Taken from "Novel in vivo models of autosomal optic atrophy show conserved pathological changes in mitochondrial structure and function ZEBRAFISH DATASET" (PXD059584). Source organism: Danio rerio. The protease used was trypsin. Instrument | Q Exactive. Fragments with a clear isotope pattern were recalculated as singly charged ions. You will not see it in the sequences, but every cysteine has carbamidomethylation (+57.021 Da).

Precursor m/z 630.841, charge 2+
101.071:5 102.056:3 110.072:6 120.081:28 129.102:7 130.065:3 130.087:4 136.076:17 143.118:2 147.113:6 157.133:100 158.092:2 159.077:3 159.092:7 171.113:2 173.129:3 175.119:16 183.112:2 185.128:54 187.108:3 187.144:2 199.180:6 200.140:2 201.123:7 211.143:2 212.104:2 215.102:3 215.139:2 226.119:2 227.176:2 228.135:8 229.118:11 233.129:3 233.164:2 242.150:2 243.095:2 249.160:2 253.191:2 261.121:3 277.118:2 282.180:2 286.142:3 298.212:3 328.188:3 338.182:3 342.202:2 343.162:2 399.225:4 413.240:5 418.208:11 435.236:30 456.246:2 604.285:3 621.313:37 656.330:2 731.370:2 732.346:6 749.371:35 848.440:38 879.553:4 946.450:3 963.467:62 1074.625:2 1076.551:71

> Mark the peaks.
157.133 a(2); 1076.551 y(8); 963.467 y(7); 185.128 b(2); 848.440 y(6); 621.313 y(4); 749.371 y(5); 435.236 y(3); 136.076 immonium Y; 175.119 y(1); 229.118 int(LD); 418.208 y(3)-NH3; 228.135 int(VQ); 201.123 int(LD-CO); 159.092 immonium W; 732.346 y(5)-NH3; 199.180 int(IL-CO); 413.240 b(4); 101.071 immonium Q; 261.121 int(PY); 328.188 int(LDV); 338.182 y(2); 233.129 int(PY-CO); 604.285 y(4)-NH3; 298.212 b(3); 215.102 int(DV); 187.108 int(DV-CO); 227.176 int(IL); 200.140 int(VQ-CO); 158.092 y(1)-NH3; 456.246 int(LDVQ); 342.202 int(ILD); 343.162 int(DVQ)

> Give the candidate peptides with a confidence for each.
{"AILDVQWPYR": 0.99}